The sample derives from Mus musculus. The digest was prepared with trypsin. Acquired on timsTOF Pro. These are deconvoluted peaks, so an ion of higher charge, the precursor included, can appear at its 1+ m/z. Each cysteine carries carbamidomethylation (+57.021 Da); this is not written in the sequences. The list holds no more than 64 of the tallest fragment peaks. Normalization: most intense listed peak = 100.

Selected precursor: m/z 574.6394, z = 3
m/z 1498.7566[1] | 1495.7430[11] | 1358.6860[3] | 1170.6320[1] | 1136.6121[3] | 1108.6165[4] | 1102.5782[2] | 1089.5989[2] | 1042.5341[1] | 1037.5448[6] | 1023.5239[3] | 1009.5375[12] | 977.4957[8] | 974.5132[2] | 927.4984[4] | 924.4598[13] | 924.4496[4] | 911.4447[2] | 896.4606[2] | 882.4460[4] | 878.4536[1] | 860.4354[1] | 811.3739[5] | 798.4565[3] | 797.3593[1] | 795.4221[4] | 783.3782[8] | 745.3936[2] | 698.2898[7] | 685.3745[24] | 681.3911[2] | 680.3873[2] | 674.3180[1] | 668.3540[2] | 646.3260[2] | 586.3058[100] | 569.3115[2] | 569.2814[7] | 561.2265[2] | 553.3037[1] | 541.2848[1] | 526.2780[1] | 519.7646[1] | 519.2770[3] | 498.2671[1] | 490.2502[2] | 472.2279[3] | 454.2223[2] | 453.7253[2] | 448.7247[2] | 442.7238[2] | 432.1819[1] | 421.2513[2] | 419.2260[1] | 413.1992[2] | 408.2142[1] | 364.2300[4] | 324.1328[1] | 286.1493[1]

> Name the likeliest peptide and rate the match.
LLHGMKDEIVPWQR
Estimated probability: 0.99
Other contenders: none in contention

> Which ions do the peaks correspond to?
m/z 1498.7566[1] [unknown] | 1495.7430[11] [y12] | 1358.6860[3] [y11] | 1170.6320[1] [y9] | 1136.6121[3] [b10] | 1108.6165[4] [a10] | 1102.5782[2] [unknown] | 1089.5989[2] [unknown] | 1042.5341[1] [y8] | 1037.5448[6] [b9] | 1023.5239[3] [unknown] | 1009.5375[12] [unknown] | 977.4957[8] [unknown] | 974.5132[2] [unknown] | 927.4984[4] [y7] | 924.4598[13] [b8] | 924.4496[4] [unknown] | 911.4447[2] [unknown] | 896.4606[2] [a8] | 882.4460[4] [unknown] | 878.4536[1] [unknown] | 860.4354[1] [unknown] | 811.3739[5] [unknown] | 798.4565[3] [y6] | 797.3593[1] [unknown] | 795.4221[4] [b7] | 783.3782[8] [unknown] | 745.3936[2] [unknown] | 698.2898[7] [unknown] | 685.3745[24] [y5] | 681.3911[2] [unknown] | 680.3873[2] [b6] | 674.3180[1] [unknown] | 668.3540[2] [y5-NH3] | 646.3260[2] [unknown] | 586.3058[100] [y4] | 569.3115[2] [unknown] | 569.2814[7] [y4-NH3] | 561.2265[2] [unknown] | 553.3037[1] [unknown] | 541.2848[1] [unknown] | 526.2780[1] [unknown] | 519.7646[1] [unknown] | 519.2770[3] [b9++] | 498.2671[1] [unknown] | 490.2502[2] [unknown] | 472.2279[3] [y3-NH3] | 454.2223[2] [b8-NH3++] | 453.7253[2] [b8-H2O++] | 448.7247[2] [unknown] | 442.7238[2] [unknown] | 432.1819[1] [unknown] | 421.2513[2] [b4] | 419.2260[1] [unknown] | 413.1992[2] [unknown] | 408.2142[1] [unknown] | 364.2300[4] [b3] | 324.1328[1] [unknown] | 286.1493[1] [y2-NH3]

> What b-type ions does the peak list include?
b3, b4, b6, b7, b8, b9 and b10.

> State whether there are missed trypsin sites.
The missed-cleavage count is 1, with no cut after K6.

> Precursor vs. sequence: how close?
The m/z should be 574.6434 in theory, so the error is -6.9 ppm.

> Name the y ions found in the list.
y4, y5, y6, y7, y8, y9, y11 and y12.